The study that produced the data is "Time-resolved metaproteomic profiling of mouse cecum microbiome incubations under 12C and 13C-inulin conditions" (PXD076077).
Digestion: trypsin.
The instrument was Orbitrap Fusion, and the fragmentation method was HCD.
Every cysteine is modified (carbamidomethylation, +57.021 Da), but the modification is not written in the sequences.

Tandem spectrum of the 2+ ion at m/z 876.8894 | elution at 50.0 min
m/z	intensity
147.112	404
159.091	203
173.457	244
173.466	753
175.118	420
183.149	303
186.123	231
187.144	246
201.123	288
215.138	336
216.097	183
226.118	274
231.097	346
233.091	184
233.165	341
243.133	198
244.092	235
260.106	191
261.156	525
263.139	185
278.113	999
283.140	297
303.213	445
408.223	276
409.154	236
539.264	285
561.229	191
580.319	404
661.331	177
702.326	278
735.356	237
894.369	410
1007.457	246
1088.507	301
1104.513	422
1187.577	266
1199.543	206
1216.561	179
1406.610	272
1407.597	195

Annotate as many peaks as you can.
147.112 is y1, 261.156 is y2, 408.223 is y3, 539.264 is y4, 702.326 is y5, 1088.507 is y9, 1216.561 is y10, 278.113 is b2, 409.154 is b3, 1199.543 is y10-NH3, 260.106 is b2-H2O

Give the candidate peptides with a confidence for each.
1. YNMQQGTDIYMFNK (99%)

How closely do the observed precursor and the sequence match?
Calculated m/z 876.8896 implies an error of -0.3 ppm.